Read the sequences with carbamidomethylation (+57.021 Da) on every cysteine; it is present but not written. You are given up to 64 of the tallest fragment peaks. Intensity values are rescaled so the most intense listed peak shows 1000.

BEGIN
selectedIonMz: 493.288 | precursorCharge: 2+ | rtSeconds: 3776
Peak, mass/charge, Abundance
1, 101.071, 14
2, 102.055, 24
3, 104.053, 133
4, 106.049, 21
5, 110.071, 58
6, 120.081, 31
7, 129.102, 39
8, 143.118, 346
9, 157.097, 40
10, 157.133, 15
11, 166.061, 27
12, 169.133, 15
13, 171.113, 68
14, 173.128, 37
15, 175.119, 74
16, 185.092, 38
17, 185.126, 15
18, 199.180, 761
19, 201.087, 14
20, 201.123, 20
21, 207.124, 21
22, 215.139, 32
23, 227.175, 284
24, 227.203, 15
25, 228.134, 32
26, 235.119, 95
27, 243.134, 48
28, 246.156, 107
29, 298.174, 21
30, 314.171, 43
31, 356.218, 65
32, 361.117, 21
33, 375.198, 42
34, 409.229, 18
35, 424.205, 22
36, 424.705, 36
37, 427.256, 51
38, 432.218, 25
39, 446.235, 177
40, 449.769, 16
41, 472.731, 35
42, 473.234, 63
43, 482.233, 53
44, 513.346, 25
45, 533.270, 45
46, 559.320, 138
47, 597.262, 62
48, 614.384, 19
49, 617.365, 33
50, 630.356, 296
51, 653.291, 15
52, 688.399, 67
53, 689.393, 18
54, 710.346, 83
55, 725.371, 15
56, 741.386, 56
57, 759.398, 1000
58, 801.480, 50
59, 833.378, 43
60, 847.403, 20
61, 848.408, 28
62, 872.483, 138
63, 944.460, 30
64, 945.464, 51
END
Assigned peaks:
  175.119 y1+ +R
  246.156 y2+ +A
  375.198 y3+ +E
  446.235 y4+ +A
  559.320 y5+ +I
  630.356 y6+ +A
  759.398 y7+ +E
  872.483 y8+ +I
  227.175 b2+ +II
  356.218 b3+ +E
  427.256 b4+ +A
  741.386 y7-H2O+
  199.180 a2+
  157.133 internal AI-CO
  185.126 internal AI
  201.087 internal EA
  215.139 internal IE-CO
  243.134 internal IE
  314.171 internal IEA
  102.055 imm E
Potential peptides:
1. IIEAIAEAR, probability 99%
Modifications: none | Monoisotopic mass: 984.5604 Da | Intensity explained: 63% | Backbone bonds with an ion: 8 of 8 | Measured neutral mass: 984.561 Da | Order taken from the database: none
Another precursor seems to contribute: GLMNDPHLDGSYR (3+), giving b2+ 171.113, y4+ 482.233, y5+ 597.262, y6+ 710.346, y7+ 847.403, y8+ 944.460

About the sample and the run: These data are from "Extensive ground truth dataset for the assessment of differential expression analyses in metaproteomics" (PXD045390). Enzyme used for proteolysis: trypsin. For these measurements the instrument was Orbitrap Exploris 480 and fragmentation was done by HCD.